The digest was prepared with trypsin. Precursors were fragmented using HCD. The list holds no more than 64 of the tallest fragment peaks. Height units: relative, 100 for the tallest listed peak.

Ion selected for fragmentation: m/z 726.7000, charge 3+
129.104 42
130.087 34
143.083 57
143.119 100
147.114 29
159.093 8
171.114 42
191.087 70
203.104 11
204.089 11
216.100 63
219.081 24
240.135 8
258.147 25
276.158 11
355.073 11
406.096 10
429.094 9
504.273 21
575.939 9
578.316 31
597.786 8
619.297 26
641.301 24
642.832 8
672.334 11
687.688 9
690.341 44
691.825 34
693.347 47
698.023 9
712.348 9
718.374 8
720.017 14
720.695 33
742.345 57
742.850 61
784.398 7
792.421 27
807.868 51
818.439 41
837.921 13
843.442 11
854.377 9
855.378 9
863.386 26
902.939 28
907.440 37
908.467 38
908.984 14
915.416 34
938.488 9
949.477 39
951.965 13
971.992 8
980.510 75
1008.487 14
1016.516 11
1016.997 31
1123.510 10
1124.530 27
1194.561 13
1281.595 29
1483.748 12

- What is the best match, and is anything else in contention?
  SMGSPRPKTTWMKADEVEK
Assignment confidence: 99%

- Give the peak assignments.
  y1-H2O = 129.104; y1-NH3 = 130.087; y1 = 147.114; W immonium = 159.093; a2 = 191.087; b2 = 219.081; y2-H2O = 258.147; y2 = 276.158; y4 = 504.273; y5 = 619.297; y6-H2O = 672.334; y6 = 690.341; p-H2O^3 = 720.695; y7 = 818.439; b15^2 = 837.921; y15^2 = 908.467; y8 = 949.477; b17^2 = 951.965; y17-NH3^2 = 971.992; y17^2 = 980.510

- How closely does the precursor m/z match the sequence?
  Using the theoretical m/z of 726.6942, one obtains an error of +7.9 ppm.

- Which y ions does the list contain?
  y1, y2, y4, y5, y6, y7, y8, y15 and y17.